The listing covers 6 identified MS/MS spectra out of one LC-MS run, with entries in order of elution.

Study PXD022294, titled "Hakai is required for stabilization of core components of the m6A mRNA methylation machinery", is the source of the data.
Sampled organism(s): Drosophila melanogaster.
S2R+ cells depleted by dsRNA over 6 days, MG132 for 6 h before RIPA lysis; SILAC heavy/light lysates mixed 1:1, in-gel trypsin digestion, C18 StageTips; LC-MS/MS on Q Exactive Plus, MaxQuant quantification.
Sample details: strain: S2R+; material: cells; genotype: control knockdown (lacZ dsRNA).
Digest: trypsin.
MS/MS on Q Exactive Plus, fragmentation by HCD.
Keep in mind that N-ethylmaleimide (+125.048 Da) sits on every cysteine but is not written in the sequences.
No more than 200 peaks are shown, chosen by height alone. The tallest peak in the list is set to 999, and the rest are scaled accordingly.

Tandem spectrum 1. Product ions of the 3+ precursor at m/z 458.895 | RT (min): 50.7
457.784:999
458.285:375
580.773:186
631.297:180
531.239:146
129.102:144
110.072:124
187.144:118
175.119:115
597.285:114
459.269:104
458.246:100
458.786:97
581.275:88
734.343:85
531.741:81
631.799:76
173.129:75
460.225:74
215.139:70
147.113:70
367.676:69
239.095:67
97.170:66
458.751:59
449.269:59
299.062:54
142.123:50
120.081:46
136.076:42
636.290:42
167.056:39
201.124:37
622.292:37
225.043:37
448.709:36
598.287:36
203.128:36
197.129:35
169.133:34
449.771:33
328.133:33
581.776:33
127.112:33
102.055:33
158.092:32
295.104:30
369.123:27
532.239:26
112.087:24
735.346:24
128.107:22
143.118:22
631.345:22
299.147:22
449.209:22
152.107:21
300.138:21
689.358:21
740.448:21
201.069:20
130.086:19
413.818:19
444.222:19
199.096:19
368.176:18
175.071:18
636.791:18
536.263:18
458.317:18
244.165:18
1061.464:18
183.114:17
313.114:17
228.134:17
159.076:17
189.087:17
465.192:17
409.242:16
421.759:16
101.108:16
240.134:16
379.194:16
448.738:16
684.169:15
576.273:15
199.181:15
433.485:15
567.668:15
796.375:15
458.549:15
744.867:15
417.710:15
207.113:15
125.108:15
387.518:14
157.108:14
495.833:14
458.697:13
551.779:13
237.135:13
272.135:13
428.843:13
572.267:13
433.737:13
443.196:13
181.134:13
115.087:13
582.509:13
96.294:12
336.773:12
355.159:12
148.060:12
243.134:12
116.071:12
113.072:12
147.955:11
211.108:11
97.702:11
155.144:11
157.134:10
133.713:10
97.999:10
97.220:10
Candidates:
  LTVCVHHGNNR (99%)
Share of listed intensity explained: 35%; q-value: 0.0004; Observed mass: 1373.663 Da; Residues whose order the peaks leave open: C4-V5, H7-N10
Annotation: [(110.072, "Imm-H"), (112.087, "Imm-R-NH3"), (157.108, "y1-H2O"), (158.092, "y1-NH3"), (173.129, "internal TV-CO"), (175.119, "y1"), (183.114, "internal TV-H2O"), (187.144, "a2"), (197.129, "b2-H2O"), (201.124, "internal TV"), (215.139, "b2"), (237.135, "internal VH"), (272.135, "y2-NH3"), (299.147, "y5^2"), (300.138, "internal VC-CO"), (328.133, "internal VC"), (367.676, "y6^2"), (368.176, "y6^2 isotope"), (387.518, "y9^3"), (443.196, "y4-NH3"), (465.192, "internal CVH"), (531.239, "y8^2"), (531.741, "y8^2 isotope"), (532.239, "y8^2 2nd isotope"), (580.773, "y9^2"), (581.275, "y9^2 isotope"), (581.776, "y9^2 2nd isotope"), (597.285, "y5"), (598.287, "y5 isotope"), (622.292, "y10-H2O^2"), (631.297, "y10^2"), (631.799, "y10^2 isotope"), (734.343, "y6"), (735.346, "y6 isotope"), (1061.464, "y8")]

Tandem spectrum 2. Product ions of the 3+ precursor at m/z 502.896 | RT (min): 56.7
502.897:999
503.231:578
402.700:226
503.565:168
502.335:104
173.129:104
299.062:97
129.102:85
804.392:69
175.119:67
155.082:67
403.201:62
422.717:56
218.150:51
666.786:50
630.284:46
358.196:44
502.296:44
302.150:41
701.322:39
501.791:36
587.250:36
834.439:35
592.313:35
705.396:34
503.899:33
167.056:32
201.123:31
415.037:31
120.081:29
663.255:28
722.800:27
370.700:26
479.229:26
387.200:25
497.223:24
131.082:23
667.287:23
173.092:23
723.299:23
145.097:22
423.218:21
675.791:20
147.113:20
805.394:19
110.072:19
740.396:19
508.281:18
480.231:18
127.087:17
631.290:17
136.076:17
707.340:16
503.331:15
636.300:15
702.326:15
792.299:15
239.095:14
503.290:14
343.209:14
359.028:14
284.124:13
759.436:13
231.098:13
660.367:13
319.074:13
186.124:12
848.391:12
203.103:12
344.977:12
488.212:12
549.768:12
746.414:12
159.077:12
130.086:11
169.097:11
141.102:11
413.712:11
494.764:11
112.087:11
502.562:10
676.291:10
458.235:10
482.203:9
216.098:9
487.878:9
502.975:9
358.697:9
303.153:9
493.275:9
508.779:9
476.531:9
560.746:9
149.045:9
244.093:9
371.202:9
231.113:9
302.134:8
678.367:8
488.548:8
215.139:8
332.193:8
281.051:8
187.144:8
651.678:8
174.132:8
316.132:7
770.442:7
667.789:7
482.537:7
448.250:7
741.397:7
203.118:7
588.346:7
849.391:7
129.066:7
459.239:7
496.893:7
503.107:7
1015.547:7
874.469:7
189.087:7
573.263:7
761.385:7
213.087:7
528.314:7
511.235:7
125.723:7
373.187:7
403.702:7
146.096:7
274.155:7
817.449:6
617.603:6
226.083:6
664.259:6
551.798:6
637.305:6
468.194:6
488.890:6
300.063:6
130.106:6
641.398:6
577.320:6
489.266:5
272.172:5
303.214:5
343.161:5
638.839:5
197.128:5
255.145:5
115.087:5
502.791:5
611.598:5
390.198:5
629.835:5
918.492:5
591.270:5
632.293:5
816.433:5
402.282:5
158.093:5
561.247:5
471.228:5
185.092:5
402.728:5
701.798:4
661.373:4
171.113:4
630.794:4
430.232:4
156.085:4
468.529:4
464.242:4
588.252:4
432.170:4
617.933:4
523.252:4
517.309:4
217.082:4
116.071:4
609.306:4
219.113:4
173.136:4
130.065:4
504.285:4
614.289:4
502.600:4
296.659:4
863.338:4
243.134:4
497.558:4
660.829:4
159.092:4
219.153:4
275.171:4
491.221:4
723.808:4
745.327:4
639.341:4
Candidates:
  CYRDEATRPDR (90%)
Share of listed intensity explained: 46%; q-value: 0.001; Observed mass: 1505.666 Da; Residues whose order the peaks leave open: C1-D4, T7-R8, P9-D10
Annotation: [(112.087, "Imm-R-NH3"), (136.076, "Imm-Y"), (158.093, "y1-NH3"), (175.119, "y1"), (358.196, "y6^2"), (358.697, "y6^2 isotope"), (387.200, "y3"), (413.712, "y7-H2O^2"), (422.717, "y7^2"), (423.218, "y7^2 isotope"), (432.170, "b6^2"), (471.228, "y8-H2O^2"), (496.893, "p-H2O^3"), (497.223, "p-NH3^3"), (497.558, "p-NH3^3 isotope"), (502.897, "p^3"), (503.231, "p^3 isotope"), (503.565, "p^3 2nd isotope"), (503.899, "p^3 3rd isotope"), (549.768, "y9-NH3^2"), (560.746, "b8^2"), (561.247, "b8^2 isotope"), (663.255, "b4"), (664.259, "b4 isotope"), (666.786, "b10^2"), (667.287, "b10^2 isotope"), (667.789, "b10^2 2nd isotope"), (792.299, "b5"), (863.338, "b6")]
Likely also present: SLPAM[Oxidation]VGDAK [z=2] - y1 147.113, b2 201.123, y2 218.150, y4 390.198, y5 489.266, y6 636.300, y7 707.340, y8 804.392

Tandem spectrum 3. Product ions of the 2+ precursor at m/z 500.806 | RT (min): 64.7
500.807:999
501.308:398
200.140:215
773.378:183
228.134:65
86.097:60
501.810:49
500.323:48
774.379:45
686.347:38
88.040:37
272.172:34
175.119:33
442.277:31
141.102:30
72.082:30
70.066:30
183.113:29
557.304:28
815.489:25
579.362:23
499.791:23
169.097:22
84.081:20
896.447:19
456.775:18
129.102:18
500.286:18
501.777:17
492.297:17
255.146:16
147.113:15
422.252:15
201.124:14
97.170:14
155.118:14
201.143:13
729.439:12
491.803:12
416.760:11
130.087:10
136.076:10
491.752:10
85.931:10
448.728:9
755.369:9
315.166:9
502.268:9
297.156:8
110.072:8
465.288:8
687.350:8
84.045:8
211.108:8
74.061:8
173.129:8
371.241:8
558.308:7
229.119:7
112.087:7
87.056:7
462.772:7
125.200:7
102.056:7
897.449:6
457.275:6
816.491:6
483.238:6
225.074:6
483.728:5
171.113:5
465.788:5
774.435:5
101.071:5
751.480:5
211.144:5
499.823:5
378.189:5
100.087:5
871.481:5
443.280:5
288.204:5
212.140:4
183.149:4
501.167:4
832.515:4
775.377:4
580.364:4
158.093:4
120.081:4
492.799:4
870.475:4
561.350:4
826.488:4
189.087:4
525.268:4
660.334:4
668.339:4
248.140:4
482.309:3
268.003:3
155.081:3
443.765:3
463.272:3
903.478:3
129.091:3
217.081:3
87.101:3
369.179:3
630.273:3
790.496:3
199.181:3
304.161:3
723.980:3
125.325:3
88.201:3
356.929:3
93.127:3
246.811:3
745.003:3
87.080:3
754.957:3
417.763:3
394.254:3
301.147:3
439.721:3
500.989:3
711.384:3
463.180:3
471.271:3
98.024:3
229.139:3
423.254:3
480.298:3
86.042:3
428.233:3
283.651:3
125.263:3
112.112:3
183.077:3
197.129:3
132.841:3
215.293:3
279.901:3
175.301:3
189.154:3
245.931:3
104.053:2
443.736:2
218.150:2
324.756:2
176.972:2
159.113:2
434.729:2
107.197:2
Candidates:
  APPRPPLPR (99%)
Share of listed intensity explained: 58%; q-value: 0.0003; Observed mass: 999.597 Da; Residues whose order the peaks leave open: P3-R4, P6-L7
Annotation: [(70.066, "Imm-P"), (86.097, "Imm-L/I"), (87.101, "Imm-L/I isotope"), (112.087, "Imm-R-NH3"), (141.102, "a2"), (158.093, "y1-NH3"), (169.097, "b2"), (175.119, "y1"), (248.140, "b3-H2O"), (255.146, "y2-NH3"), (272.172, "y2"), (394.254, "a4"), (416.760, "y7^2"), (422.252, "b4"), (423.254, "b4 isotope"), (456.775, "y8-NH3^2"), (457.275, "y8-NH3^2 isotope"), (465.288, "y8^2"), (465.788, "y8^2 isotope"), (482.309, "y4"), (491.803, "p-H2O^2"), (492.297, "p-NH3^2"), (492.799, "p-NH3^2 isotope"), (500.807, "p^2"), (501.308, "p^2 isotope"), (501.810, "p^2 2nd isotope"), (561.350, "internal PRPPL"), (579.362, "y5"), (580.364, "y5 isotope"), (729.439, "b7"), (815.489, "y7-NH3"), (816.491, "y7-NH3 isotope"), (826.488, "b8"), (832.515, "y7")]
Likely also present: NLSEDAVPR [z=2] - b2 228.134, b3 315.166, y3 371.241, y4 442.277, y5 557.304, b6 630.273, y6 686.347, y7 773.378

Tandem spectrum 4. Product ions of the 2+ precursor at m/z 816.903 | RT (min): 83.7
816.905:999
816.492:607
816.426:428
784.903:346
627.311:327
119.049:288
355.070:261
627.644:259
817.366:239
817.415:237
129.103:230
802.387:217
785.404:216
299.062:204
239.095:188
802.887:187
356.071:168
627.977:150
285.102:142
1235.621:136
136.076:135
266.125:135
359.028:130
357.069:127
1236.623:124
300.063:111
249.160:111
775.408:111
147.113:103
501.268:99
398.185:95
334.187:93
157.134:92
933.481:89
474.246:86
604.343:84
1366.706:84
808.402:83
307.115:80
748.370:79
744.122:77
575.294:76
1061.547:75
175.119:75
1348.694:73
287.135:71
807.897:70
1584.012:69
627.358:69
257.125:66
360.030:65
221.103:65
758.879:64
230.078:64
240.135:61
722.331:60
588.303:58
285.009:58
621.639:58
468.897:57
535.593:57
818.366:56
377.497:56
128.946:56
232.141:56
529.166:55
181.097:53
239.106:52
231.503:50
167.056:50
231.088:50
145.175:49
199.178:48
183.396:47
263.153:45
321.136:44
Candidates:
  HM[Oxidation]IPNHWLSPAGEK (90%)
Share of listed intensity explained: 30%; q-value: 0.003; Observed mass: 1631.791 Da; Residues whose order the peaks leave open: P4-L8, P10-E13
Annotation: [(129.103, "y1-H2O"), (147.113, "y1"), (221.103, "b2-CH4SO"), (285.102, "b2"), (334.187, "b3-CH4SO"), (398.185, "b3"), (501.268, "y5"), (588.303, "y6"), (748.370, "y13^2"), (784.903, "p-CH4SO^2"), (785.404, "p-CH4SO^2 isotope"), (807.897, "p-H2O^2"), (808.402, "p-NH3^2"), (816.905, "p^2"), (1235.621, "y11"), (1236.623, "b11-CH4SO"), (1348.694, "y12")]

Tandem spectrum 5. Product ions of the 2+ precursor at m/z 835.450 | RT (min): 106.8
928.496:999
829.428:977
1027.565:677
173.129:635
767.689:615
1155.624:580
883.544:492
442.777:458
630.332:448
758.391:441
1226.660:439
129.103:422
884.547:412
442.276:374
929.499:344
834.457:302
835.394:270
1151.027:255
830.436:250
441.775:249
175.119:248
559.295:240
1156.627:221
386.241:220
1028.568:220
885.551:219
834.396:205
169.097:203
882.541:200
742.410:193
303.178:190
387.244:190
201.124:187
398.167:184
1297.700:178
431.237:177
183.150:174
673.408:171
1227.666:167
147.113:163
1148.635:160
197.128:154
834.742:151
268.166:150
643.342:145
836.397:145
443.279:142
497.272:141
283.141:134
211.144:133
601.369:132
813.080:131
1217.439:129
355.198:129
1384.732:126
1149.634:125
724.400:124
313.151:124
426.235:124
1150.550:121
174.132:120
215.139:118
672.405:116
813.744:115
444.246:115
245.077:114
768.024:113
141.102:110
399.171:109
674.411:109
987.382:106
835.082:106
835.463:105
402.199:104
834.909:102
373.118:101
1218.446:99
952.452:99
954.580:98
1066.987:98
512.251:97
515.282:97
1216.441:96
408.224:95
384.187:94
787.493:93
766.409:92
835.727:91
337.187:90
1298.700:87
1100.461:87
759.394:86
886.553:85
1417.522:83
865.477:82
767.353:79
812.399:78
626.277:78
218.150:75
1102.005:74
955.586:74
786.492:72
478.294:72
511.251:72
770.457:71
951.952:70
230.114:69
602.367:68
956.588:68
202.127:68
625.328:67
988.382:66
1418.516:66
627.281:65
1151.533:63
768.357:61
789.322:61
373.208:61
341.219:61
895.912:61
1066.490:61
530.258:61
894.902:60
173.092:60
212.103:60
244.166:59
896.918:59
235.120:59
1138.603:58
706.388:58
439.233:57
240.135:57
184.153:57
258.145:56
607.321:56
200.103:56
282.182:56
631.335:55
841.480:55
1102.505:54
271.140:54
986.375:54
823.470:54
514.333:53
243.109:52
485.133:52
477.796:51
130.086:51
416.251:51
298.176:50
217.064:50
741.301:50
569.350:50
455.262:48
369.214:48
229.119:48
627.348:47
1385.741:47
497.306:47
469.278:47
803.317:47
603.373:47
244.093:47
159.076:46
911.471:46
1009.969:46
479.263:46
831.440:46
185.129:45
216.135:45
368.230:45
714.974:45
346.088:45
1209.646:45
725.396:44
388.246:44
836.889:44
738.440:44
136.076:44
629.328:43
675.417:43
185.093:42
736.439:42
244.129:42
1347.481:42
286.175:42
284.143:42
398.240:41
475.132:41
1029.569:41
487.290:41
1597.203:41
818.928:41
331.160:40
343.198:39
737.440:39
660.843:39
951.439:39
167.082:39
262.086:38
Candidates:
  LTASAAQVVAQAQQQR (99%)
Share of listed intensity explained: 39%; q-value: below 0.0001; Observed mass: 1668.885 Da; Residues whose order the peaks leave open: L1-T2
Annotation: [(159.076, "internal AS"), (173.092, "internal TA"), (175.119, "y1"), (197.128, "b2-H2O"), (200.103, "internal AQ"), (212.103, "internal ASA-H2O"), (215.139, "b2"), (230.114, "internal ASA"), (268.166, "b3-H2O"), (271.140, "internal AAQ"), (286.175, "b3"), (303.178, "y2"), (331.160, "internal TASA"), (355.198, "b4-H2O"), (373.208, "b4"), (398.240, "internal AQVV"), (416.251, "a5"), (426.235, "b5-H2O"), (431.237, "y3"), (444.246, "b5"), (487.290, "a6"), (497.272, "b6-H2O"), (515.282, "b6"), (559.295, "y4"), (625.328, "b7-H2O"), (630.332, "y5"), (631.335, "y5 isotope"), (643.342, "b7"), (724.400, "b8-H2O"), (742.410, "b8"), (758.391, "y6"), (759.394, "y6 isotope"), (812.399, "y7-NH3"), (823.470, "b9-H2O"), (829.428, "y7"), (830.436, "y7 isotope"), (831.440, "y7 2nd isotope"), (841.480, "b9"), (911.471, "y8-NH3"), (928.496, "y8"), (929.499, "y8 isotope"), (1027.565, "y9"), (1028.568, "y9 isotope"), (1029.569, "y9 2nd isotope"), (1138.603, "y10-NH3"), (1155.624, "y10"), (1156.627, "y10 isotope"), (1209.646, "y11-NH3"), (1226.660, "y11"), (1227.666, "y11 isotope"), (1297.700, "y12"), (1298.700, "y12 isotope"), (1384.732, "y13"), (1385.741, "y13 isotope")]

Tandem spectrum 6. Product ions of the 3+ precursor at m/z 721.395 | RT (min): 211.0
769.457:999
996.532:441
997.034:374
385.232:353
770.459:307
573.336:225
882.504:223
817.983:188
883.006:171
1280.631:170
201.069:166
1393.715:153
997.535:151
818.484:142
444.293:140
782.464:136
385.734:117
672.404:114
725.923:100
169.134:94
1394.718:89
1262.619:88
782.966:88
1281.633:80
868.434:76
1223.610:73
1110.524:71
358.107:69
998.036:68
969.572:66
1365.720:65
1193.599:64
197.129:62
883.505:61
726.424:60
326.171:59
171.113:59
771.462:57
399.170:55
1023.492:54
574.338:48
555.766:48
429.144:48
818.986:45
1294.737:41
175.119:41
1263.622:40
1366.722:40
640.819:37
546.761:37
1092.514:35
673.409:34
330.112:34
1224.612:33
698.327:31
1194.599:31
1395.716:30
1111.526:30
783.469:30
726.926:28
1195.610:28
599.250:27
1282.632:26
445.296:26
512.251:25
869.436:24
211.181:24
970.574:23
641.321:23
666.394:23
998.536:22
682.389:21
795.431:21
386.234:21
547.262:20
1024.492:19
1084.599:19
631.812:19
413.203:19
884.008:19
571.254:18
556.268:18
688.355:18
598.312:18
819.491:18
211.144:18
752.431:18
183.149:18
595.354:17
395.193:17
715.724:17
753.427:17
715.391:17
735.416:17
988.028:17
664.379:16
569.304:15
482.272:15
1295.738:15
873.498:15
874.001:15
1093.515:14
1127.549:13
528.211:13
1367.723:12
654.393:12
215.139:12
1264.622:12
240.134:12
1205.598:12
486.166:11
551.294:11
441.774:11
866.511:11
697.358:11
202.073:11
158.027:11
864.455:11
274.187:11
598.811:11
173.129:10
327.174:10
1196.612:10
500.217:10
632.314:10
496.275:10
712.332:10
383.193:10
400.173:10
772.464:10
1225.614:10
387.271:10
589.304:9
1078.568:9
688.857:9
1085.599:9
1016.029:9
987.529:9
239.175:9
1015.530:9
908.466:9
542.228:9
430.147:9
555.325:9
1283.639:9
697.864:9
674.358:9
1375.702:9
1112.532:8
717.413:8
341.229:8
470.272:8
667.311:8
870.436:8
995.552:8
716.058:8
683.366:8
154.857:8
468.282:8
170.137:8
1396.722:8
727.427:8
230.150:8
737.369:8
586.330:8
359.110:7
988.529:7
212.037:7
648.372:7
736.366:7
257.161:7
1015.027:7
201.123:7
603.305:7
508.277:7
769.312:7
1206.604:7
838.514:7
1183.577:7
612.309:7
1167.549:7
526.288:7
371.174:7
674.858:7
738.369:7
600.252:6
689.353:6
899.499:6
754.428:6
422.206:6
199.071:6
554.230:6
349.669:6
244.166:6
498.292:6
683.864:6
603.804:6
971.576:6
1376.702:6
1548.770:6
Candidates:
  GICEAIRPLDSLPVEGLVR (99%)
Share of listed intensity explained: 85%; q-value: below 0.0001; Observed mass: 2161.163 Da; Residues whose order the peaks leave open: G1-I2, P8-L9
Annotation: [(169.134, "internal PV-CO"), (170.137, "internal PV-CO isotope"), (171.113, "b2"), (173.129, "internal SL-CO"), (175.119, "y1"), (183.149, "internal PL-CO"), (197.129, "internal PV"), (201.123, "internal SL"), (211.144, "internal PL"), (257.161, "y2-NH3"), (274.187, "y2"), (326.171, "internal PLD"), (327.174, "internal PLD isotope"), (330.112, "internal CE-CO"), (341.229, "internal AIR"), (358.107, "internal CE"), (359.110, "internal CE isotope"), (371.174, "a3"), (383.193, "internal PVEG"), (385.232, "y7^2"), (385.734, "y7^2 isotope"), (386.234, "y7^2 2nd isotope"), (387.271, "y3"), (399.170, "b3"), (400.173, "b3 isotope"), (413.203, "internal PLDS"), (429.144, "internal CEA"), (430.147, "internal CEA isotope"), (441.774, "y8^2"), (444.293, "y4"), (445.296, "y4 isotope"), (470.272, "internal EAIR"), (482.272, "internal RPLD"), (496.275, "internal PVEGL"), (500.217, "a4"), (526.288, "internal PLDSL"), (528.211, "b4"), (542.228, "internal ICEA"), (555.325, "y5-H2O"), (571.254, "a5"), (573.336, "y5"), (574.338, "y5 isotope"), (599.250, "b5"), (600.252, "b5 isotope"), (631.812, "b11-H2O^2"), (632.314, "b11-H2O^2 isotope"), (640.819, "b11^2"), (641.321, "b11^2 isotope"), (654.393, "y6-H2O"), (672.404, "y6"), (673.409, "y6 isotope"), (688.355, "b12-H2O^2"), (688.857, "b12-H2O^2 isotope"), (689.353, "b12-H2O^2 2nd isotope"), (697.358, "b12^2"), (697.864, "b12^2 isotope"), (712.332, "b6"), (715.391, "p-H2O^3"), (715.724, "p-H2O^3 isotope"), (716.058, "p-H2O^3 2nd isotope"), (717.413, "y13-NH3^2"), (725.923, "y13^2"), (726.424, "y13^2 isotope"), (726.926, "y13^2 2nd isotope"), (727.427, "y13^2 3rd isotope"), (737.369, "b13-NH3^2"), (752.431, "y7-NH3"), (753.427, "y7-NH3 isotope"), (754.428, "y7-NH3 2nd isotope"), (769.457, "y7"), (770.459, "y7 isotope"), (771.462, "y7 2nd isotope"), (772.464, "y7 3rd isotope"), (782.464, "y14^2"), (782.966, "y14^2 isotope"), (783.469, "y14^2 2nd isotope"), (817.983, "y15^2"), (818.484, "y15^2 isotope"), (818.986, "y15^2 2nd isotope"), (819.491, "y15^2 3rd isotope"), (868.434, "b7"), (869.436, "b7 isotope"), (870.436, "b7 2nd isotope"), (873.498, "y16-H2O^2"), (874.001, "y16-H2O^2 isotope"), (882.504, "y16^2"), (883.006, "y16^2 isotope"), (883.505, "y16^2 2nd isotope"), (884.008, "y16^2 3rd isotope"), (969.572, "y9"), (970.574, "y9 isotope"), (971.576, "y9 2nd isotope"), (987.529, "y17-H2O^2"), (988.028, "y17-NH3^2"), (988.529, "y17-NH3^2 isotope"), (996.532, "y17^2"), (997.034, "y17^2 isotope"), (997.535, "y17^2 2nd isotope"), (998.036, "y17^2 3rd isotope"), (1078.568, "b9"), (1084.599, "y10"), (1085.599, "y10 isotope"), (1193.599, "b10"), (1194.599, "b10 isotope"), (1195.610, "b10 2nd isotope"), (1196.612, "b10 3rd isotope"), (1262.619, "b11-H2O"), (1263.622, "b11-H2O isotope"), (1264.622, "b11-H2O 2nd isotope"), (1280.631, "b11"), (1281.633, "b11 isotope"), (1282.632, "b11 2nd isotope"), (1283.639, "b11 3rd isotope"), (1294.737, "y12"), (1295.738, "y12 isotope"), (1365.720, "a12"), (1366.722, "a12 isotope"), (1367.723, "a12 2nd isotope"), (1375.702, "b12-H2O"), (1376.702, "b12-H2O isotope"), (1393.715, "b12"), (1394.718, "b12 isotope"), (1395.716, "b12 2nd isotope"), (1396.722, "b12 3rd isotope")]